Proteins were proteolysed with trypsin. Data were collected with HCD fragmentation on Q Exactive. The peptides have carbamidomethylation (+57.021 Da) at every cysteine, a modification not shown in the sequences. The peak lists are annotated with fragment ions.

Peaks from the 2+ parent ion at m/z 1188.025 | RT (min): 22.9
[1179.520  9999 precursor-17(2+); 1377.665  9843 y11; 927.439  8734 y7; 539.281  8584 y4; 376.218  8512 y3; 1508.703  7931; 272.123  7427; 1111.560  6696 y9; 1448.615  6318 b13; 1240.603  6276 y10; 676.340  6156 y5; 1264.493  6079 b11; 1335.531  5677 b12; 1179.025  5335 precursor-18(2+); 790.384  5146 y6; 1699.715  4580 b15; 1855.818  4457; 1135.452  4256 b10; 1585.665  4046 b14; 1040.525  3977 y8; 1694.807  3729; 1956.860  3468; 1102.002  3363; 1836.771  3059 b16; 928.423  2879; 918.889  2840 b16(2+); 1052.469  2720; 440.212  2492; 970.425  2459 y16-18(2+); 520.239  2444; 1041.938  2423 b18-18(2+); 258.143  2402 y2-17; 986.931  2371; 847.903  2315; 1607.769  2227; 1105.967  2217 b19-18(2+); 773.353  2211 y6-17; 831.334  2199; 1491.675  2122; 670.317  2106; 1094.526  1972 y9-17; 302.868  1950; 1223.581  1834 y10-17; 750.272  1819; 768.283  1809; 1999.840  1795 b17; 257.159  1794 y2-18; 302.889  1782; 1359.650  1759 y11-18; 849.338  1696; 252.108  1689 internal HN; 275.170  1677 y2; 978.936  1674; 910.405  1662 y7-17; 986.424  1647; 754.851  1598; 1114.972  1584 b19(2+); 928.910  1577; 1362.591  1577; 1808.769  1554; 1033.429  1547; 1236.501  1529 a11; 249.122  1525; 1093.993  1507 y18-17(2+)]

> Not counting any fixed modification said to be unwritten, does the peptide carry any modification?
Yes, list oxidation on M9.

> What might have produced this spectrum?
1. GNVFSCSVM[Oxidation]HEALHNHYTQK	90%